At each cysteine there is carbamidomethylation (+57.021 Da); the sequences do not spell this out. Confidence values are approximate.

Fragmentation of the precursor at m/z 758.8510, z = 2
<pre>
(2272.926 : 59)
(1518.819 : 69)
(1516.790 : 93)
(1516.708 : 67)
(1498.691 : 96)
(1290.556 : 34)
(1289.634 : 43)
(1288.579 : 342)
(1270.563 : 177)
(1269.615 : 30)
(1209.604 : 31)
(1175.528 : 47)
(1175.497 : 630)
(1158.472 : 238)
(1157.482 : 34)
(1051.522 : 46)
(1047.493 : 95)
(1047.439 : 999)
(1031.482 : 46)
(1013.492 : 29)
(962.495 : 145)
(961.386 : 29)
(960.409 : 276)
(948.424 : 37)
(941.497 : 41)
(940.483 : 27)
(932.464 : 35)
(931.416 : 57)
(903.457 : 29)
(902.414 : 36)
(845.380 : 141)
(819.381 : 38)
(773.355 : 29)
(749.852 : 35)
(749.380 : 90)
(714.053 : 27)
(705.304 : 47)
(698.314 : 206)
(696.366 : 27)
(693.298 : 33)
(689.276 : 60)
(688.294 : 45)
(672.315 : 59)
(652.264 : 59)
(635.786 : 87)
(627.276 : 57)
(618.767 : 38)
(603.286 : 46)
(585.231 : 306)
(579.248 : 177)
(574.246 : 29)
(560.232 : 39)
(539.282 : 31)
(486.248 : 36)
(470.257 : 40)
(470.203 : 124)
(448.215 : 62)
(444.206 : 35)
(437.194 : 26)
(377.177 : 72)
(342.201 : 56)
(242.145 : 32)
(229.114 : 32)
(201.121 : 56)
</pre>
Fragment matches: 470.20 y3, 585.23 y4, 698.31 y5, 845.38 y6, 960.41 y7, 1047.44 y8, 1175.50 y9, 1288.58 y10, 229.11 b2, 342.20 b3, 470.26 b4, 672.32 b6, 819.38 b7, 932.46 b8, 1047.49 b9, 1157.48 y9-H2O, 1158.47 y9-NH3, 579.25 y9-H2O^2+, 1270.56 y10-H2O, 635.79 y10-H2O^2+, 539.28 b5-H2O, 201.12 a2, 444.21 int(IQSD)
Interpretation: DIIQSDFLDCYK - 99%
Modifications: only the fixed ones
Elemental formula: C67H101N15O23S
Calculated monoisotopic mass: 1515.6915 Da
Share of listed intensity explained: 68%
Cleavages seen: 8 of 11
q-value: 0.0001
From protein: Hexosyltransferase (LOC116067284, A0A8D0CVV0)
Residues: 234-245
Order taken from the database: D1-I2, C10-K12

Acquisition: Proteolytic enzyme: trypsin. MS/MS acquired on timsTOF Pro.